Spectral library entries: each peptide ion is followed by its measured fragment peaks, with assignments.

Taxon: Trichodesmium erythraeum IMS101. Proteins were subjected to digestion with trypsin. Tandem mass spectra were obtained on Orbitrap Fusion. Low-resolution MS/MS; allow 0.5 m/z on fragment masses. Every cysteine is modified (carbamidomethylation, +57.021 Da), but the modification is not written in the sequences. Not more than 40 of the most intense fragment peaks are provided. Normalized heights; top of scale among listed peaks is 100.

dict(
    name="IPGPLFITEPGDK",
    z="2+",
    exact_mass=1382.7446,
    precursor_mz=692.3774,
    mz=np.array([130.2, 147.1, 155.0, 183.1, 185.1, 211.1, 252.1, 270.1, 337.2, 358.2, 365.2, 398.2, 416.2, 417.1, 484.2, 512.2, 545.2, 558.8, 559.2, 625.3, 635.8, 636.3, 646.3, 731.3, 759.3, 760.4, 824.4, 825.4, 844.4, 855.4, 906.4, 907.4, 953.4, 1019.5, 1099.5, 1100.5, 1116.5, 1173.6, 1174.6, 1270.6]),
    i=np.array([9, 12, 15, 18, 14, 14, 9, 11, 16, 11, 14, 14, 100, 15, 10, 21, 16, 13, 9, 14, 26, 20, 30, 13, 42, 11, 9, 11, 18, 9, 54, 22, 12, 11, 17, 18, 12, 25, 13, 10]),
    label=["", "y1", "", "a2", "", "b2", "", "", "a4", "", "b4", "y4-H2O", "y4", "y4 iso1", "", "", "y5", "y10++", "", "b6", "y12++", "", "y6", "", "y7", "y7 iso1", "", "", "", "", "y8", "y8 iso1", "", "y9", "y10-NH3", "", "y10", "y11", "y11 iso1", "y12"]
)
Assignment confidence: very high, 99%

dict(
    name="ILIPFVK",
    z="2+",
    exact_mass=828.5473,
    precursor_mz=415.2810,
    mz=np.array([129.0, 136.0, 147.1, 168.1, 175.1, 183.1, 185.2, 199.1, 200.1, 217.2, 219.2, 227.2, 228.1, 229.1, 239.1, 245.1, 246.1, 247.1, 250.1, 319.2, 325.1, 328.6, 330.0, 340.0, 344.1, 345.2, 355.3, 358.0, 359.2, 362.4, 393.2, 397.2, 429.2, 457.3, 490.3, 491.3, 603.3, 604.5, 716.5, 717.4]),
    i=np.array([13, 8, 13, 13, 11, 14, 32, 65, 15, 27, 8, 33, 21, 14, 8, 48, 32, 14, 10, 8, 10, 9, 10, 9, 39, 13, 8, 13, 10, 8, 23, 8, 13, 12, 100, 50, 18, 18, 7, 10]),
    label=["y1-H2O", "", "y1", "", "", "", "", "a2", "", "", "", "b2", "", "", "", "", "", "", "", "", "", "", "", "", "", "", "", "", "", "", "y3", "", "", "", "y4", "", "y5", "", "y6", ""]
)
Assignment confidence: very high, 99%